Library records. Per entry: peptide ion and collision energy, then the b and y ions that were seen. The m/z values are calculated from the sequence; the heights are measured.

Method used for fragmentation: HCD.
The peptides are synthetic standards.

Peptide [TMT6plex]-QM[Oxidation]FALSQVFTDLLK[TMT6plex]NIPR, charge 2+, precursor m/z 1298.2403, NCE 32
272.172 40 y2
358.229 40 b1
723.370 20 b4
836.454 40 b5
1082.725 100 y7
1150.613 20 b8
1445.868 40 y10
1513.756 20 b11
1760.027 20 y13

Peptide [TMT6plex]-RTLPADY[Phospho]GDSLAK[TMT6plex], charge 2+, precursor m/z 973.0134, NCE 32
376.276 55 y1
386.271 29 b1
447.313 31 y2
487.319 11 b2
560.397 9 y3
600.403 79 b3
647.429 83 y4
762.456 3 y5
768.493 11 b5
785.379 3 b12^2
819.477 3 y6
883.520 100 b6
1062.507 61 y7
1126.550 3 b7
1177.534 5 y8
1298.598 34 b9
1345.624 45 y10
1458.708 7 y11
1498.714 3 b11
1559.756 10 y12
1569.751 9 b12

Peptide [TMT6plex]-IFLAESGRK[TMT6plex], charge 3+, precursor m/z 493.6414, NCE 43
266.692 3 y2^2
295.203 7 y3^2
338.719 81 y4^2
343.254 91 b1
376.276 75 y1
403.240 3 y5^2
438.759 7 y6^2
490.323 100 b2
495.301 11 y7^2
552.324 6 b8^2
568.835 35 y8^2
589.398 3 y3
603.407 59 b3
674.444 31 b4
676.430 7 y4
803.486 13 b5
805.473 4 y5
876.510 11 y6
890.518 3 b6
947.540 4 b7
989.594 7 y7
1136.662 7 y8

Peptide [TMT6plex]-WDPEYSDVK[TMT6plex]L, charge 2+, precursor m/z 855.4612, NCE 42
416.250 20 b1
489.360 24 y2
531.276 100 b2
588.428 26 y3
628.329 2 b3
703.455 5 y4
757.372 9 b4
790.487 7 y5
920.435 2 b5
953.551 6 y6
1007.467 1 b6
1082.593 1 y7
1122.494 9 b7
1179.646 12 y8
1221.562 2 b8
1294.673 1 y9

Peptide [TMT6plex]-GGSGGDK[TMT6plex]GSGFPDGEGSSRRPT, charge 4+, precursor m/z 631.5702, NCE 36
217.118 5 y2
287.192 1 b1
344.213 1 b2
373.219 2 y3
380.707 28 y7^2
431.245 2 b3
473.739 100 y9^2
488.267 2 b4
509.290 5 b7^2
537.801 4 b8^2
545.288 2 b5
579.779 4 y11^2
581.317 5 b9^2
609.828 33 b10^2
621.989 25 y16^3
660.315 21 b6
681.823 2 y13^2
683.362 33 b11^2
717.687 3 b19^3
746.363 2 y21^3
753.850 2 y15^2
769.721 6 b20^3
789.402 71 b13^2
817.912 4 b14^2
882.434 5 b15^2
946.470 1 y9
1158.550 1 y11

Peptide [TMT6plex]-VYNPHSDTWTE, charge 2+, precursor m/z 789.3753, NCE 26
148.060 1 y1
249.108 8 y2
329.239 9 b1
420.732 17 b5^2
435.187 7 y3
464.248 22 b6^2
492.302 7 b2
521.761 56 b7^2
536.235 2 y4
572.285 100 b8^2
606.345 38 b3
665.325 43 b9^2
703.398 6 b4
715.849 38 b10^2
738.294 3 y6
840.457 32 b5
875.353 3 y7
927.489 8 b6
972.406 12 y8
1042.516 12 b7
1086.449 1 y9
1143.563 9 b8
1249.512 2 y10